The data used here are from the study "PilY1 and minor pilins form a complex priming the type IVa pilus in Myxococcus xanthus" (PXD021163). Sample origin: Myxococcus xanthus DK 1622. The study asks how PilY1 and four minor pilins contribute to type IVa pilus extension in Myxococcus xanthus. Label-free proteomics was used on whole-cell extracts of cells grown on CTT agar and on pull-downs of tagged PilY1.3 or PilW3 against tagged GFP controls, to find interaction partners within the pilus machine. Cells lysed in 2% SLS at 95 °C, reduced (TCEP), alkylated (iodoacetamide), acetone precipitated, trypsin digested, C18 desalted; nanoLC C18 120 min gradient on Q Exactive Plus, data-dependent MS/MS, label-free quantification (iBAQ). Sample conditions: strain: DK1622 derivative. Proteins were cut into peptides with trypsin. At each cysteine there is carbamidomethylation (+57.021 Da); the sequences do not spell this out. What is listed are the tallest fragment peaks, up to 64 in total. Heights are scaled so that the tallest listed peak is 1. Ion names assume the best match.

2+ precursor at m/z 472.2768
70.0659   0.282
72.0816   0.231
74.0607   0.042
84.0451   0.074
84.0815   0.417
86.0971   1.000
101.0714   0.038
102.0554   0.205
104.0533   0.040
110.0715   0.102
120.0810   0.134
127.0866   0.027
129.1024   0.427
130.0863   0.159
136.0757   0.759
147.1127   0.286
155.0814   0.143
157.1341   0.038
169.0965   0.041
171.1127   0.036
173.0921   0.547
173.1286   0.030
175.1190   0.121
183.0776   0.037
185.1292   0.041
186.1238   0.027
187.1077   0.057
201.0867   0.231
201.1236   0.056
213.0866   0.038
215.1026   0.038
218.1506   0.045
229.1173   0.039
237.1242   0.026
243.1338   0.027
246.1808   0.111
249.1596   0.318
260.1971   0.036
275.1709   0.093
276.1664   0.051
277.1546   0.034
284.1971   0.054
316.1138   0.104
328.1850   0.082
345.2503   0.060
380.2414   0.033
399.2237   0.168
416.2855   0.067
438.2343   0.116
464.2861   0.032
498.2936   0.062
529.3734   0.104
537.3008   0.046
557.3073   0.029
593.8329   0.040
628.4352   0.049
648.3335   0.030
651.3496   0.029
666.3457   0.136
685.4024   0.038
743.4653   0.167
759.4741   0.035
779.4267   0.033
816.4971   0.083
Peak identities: 147.1127 (y1), 246.1808 (y2), 345.2503 (y3), 416.2855 (y4), 529.3734 (y5), 628.4352 (y6), 743.4653 (y7), 201.0867 (b2), 316.1138 (b3), 129.1024 (y1-H2O), 130.0863 (y1-NH3), 183.0776 (b2-H2O), 779.4267 (b8-H2O), 173.0921 (a2), 284.1971 (int VLA), 328.1850 (int DVL), 399.2237 (int DVLA), 72.0816 (imm. V), 84.0451 (imm. E-H2O), 84.0815 (imm. K-NH3), 86.0971 (imm. L/I), 102.0554 (imm. E)
Top hit: AEDVLAVVK
Confidence in the match: 99%
PTMs: none
Chemical formula: C42H74N10O14
Matched intensity: 57%
Backbone bonds with an ion: 7 of 8